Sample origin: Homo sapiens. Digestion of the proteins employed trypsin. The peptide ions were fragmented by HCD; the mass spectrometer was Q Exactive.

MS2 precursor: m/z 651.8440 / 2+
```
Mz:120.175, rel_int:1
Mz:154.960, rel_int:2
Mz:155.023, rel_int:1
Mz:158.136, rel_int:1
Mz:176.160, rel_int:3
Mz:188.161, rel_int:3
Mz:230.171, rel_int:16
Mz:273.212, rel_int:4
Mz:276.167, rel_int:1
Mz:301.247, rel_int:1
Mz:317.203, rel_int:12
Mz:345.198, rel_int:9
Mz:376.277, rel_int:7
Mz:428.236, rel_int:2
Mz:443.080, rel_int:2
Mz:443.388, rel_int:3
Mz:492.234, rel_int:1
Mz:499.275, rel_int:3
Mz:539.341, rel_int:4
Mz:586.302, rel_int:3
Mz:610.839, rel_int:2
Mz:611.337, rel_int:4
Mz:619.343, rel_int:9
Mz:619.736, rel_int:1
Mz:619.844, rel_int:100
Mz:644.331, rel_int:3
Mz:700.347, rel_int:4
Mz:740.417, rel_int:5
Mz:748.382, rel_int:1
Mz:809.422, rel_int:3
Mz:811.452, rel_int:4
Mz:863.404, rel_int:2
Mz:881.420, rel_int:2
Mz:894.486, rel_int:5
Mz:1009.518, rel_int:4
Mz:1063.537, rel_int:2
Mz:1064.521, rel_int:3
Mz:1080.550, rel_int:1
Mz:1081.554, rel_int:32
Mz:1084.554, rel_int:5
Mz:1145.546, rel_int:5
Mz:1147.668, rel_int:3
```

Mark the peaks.
619.844,prec-CH4SO++
230.171,whole tag
317.203,a1
345.198,b1
376.277,y1
894.486,y6-CH4SO
740.417,y4
811.452,y5
700.347,b5-CH4SO
539.341,y2
499.275,b3-CH4SO
586.302,b4-CH4SO
428.236,b2-CH4SO
492.234,b2

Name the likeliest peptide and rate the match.
(+229.16)-DM(+15.99)ASNYK(+229.16)
Assignment confidence: 98%
Next best: nothing close

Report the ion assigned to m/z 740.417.
m/z 740.417: y4, the last 4 residues (SNYK), charge 1+.

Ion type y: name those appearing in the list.
y1, y2, y4 and y5.